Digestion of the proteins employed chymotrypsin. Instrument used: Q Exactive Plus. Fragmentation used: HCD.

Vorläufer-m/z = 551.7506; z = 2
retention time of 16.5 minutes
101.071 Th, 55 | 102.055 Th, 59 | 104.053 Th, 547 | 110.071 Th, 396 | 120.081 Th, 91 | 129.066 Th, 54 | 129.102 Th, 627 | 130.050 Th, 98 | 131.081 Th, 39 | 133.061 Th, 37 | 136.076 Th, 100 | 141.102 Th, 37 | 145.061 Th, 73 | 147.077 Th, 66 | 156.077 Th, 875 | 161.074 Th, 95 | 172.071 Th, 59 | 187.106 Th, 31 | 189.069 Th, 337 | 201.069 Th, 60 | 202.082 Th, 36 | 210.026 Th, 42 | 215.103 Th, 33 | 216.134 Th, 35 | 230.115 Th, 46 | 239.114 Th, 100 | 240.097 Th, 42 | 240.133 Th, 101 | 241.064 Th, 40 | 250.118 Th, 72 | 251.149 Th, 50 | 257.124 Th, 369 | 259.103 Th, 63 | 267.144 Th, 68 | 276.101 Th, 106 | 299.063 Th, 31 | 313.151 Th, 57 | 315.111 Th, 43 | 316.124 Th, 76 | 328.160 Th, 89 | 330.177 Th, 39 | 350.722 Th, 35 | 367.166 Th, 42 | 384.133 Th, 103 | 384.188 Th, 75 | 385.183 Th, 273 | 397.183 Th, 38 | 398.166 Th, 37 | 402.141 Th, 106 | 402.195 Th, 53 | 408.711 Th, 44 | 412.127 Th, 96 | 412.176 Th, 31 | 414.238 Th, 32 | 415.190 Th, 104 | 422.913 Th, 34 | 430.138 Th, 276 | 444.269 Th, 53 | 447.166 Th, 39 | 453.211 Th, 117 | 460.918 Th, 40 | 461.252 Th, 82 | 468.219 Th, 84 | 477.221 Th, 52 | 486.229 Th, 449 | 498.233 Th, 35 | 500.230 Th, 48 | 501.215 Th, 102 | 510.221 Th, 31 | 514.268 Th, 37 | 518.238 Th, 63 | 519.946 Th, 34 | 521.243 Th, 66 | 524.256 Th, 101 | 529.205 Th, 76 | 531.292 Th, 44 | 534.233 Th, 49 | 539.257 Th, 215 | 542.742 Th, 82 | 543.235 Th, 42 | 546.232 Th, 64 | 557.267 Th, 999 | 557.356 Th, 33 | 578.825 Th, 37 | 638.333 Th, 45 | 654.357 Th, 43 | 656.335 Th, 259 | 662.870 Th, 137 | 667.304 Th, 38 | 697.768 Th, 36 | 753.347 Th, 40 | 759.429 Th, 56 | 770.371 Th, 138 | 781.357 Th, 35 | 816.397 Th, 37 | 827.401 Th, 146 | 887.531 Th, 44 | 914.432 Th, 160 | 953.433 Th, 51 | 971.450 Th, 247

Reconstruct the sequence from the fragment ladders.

At charge 2+, a precursor m/z of 551.7506 gives a neutral mass of 1101.487 Da.

Stepping through the y ions from the C-terminus, beginning from water plus a proton (19.018):
y1 156.077: +137.059 = H
y2 257.124: +101.047 = T
y3 328.160: +71.036 = A
y4 385.183: +57.023 = G
y5 486.229: +101.046 = T
y6 557.267: +71.038 = A
y7 656.335: +99.068 = V
y8 770.371: +114.036 = N
y9 827.401: +57.030 = G
y10 914.432: +87.031 = S
y11 971.450: +57.018 = G
Difference between MH+ and the last y ion: 131.04 = M

Beginning at a proton (1.007), read the b ions from the N-terminus:
b2 189.069: +188.062 = a gap consistent with G + M, or S + T
b3 276.101: +87.032 = S
b5 447.166: +171.065 = a gap consistent with G + N
b6 546.232: +99.066 = V

Spectrum assigned to MGSGNVATGATH (calc. 1101.487 Da).

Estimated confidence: 99%
Fragment annotation: 557.267 = y6, 156.077 = y1, 104.053 = imm(M), 486.229 = y5, 110.071 = imm(H), 257.124 = y2, 189.069 = b2, 430.138 = b5-NH3, 385.183 = y4, 656.335 = y7, 971.450 = y11, 539.257 = y6-H2O, 914.432 = y10, 827.401 = y9, 770.371 = y8, 276.101 = b3, 239.114 = y2-H2O, 161.074 = a2, 328.160 = y3, 468.219 = y5-H2O, 542.742 = prec-H2O++, 316.124 = internal GSGN, 529.205 = b6-NH3, 145.061 = internal GS, 546.232 = b6, 259.103 = internal SGN, 518.238 = a6, 172.071 = internal GN, 101.071 = internal GA-CO, 129.066 = internal GA, 477.221 = y11-H2O++, 230.115 = internal ATG, 315.111 = b4-H2O, 543.235 = prec-NH3++, 753.347 = y8-NH3, 447.166 = b5, 202.082 = internal GSG